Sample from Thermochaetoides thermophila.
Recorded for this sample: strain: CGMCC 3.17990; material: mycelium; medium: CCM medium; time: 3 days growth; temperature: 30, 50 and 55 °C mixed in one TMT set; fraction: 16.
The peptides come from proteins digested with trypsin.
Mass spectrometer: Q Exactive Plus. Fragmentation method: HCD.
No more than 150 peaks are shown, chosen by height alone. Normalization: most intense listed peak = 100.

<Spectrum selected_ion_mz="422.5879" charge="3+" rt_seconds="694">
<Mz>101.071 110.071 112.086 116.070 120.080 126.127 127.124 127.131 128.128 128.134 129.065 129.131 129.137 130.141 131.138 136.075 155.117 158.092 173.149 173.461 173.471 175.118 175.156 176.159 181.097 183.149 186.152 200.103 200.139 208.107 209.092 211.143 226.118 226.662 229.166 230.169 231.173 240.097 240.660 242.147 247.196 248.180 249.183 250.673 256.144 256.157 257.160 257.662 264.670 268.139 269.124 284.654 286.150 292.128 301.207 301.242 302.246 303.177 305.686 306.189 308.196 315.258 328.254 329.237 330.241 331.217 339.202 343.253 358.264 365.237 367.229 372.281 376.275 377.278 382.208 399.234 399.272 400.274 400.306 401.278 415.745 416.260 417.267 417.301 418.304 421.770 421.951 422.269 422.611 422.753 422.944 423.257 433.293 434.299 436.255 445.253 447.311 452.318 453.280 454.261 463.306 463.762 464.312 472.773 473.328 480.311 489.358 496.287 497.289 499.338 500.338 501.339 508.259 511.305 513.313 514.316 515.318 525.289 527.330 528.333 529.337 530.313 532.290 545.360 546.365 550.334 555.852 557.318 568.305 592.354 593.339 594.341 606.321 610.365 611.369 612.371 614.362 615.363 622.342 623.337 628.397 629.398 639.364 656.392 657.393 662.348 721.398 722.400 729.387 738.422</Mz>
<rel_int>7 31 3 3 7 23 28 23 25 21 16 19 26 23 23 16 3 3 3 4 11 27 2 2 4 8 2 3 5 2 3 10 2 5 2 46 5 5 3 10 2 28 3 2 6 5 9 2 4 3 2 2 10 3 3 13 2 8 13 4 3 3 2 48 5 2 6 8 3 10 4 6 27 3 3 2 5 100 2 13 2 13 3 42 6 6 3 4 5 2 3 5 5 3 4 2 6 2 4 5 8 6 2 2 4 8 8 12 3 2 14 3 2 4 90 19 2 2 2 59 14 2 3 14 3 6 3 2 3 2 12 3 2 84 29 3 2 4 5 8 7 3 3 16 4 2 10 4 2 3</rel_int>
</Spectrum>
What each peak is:
- 175.12: y1 +R
- 303.18: y2 +Q
- 416.26: y3 +L
- 513.31: y4 +P
- 257.16: y4²⁺
- 610.37: y5 +P
- 305.69: y5²⁺
- 738.42: y6 +Q
- 329.24: b1 +[+229.1629]-V
- 400.27: b2 +A
- 528.33: b3 +Q
- 656.39: b4 +Q
- 158.09: y1-NH3
- 286.15: y2-NH3
- 399.23: y3-NH3
- 496.29: y4-NH3
- 593.34: y5-NH3
- 721.40: y6-NH3
- 511.31: b3-NH3
- 639.36: b4-NH3
- 301.24: a1
- 372.28: a2
- 500.34: a3
- 628.40: a4
- 183.15: int PL-CO
- 200.10: int AQ
- 211.14: int PL
- 226.12: int QP
- 242.15: int LQ
- 308.20: int PPL
- 339.20: int PLQ
- 436.26: int QPPL
- 101.07: Q immonium
- 112.09: R-NH3 immonium
- 230.17: tag ion
- 126.13: reporter
- 127.12: reporter
- 127.13: reporter
- 128.13: reporter
- 128.13: reporter
- 129.13: reporter
- 129.14: reporter
- 130.14: reporter
- 131.14: reporter
- 231.17: tag ion M+1
- 257.66: y4²⁺ M+1
- 302.25: a1 M+1
- 306.19: y5²⁺ M+1
- 330.24: b1 M+1
- 401.28: b2 M+1
- 417.27: y3 M+1
- 497.29: y4-NH3 M+1
- 501.34: a3 M+1
- 514.32: y4 M+1
- 515.32: y4 M+2
- 529.34: b3 M+1
- 594.34: y5-NH3 M+1
- 611.37: y5 M+1
- 612.37: y5 M+2
- 629.40: a4 M+1
- 657.39: b4 M+1
- 722.40: y6-NH3 M+1
Putative peptide: [+229.1629]-VAQQPPLQR
How sure: firm, 99%
Modifications: a TMT 6/10/11-plex tag on the N-terminus
Theoretical neutral mass: 1264.7455 Da
Share of listed intensity explained: 68%
Organism: Chaetomium thermophilum
Neutral mass: 1264.742 Da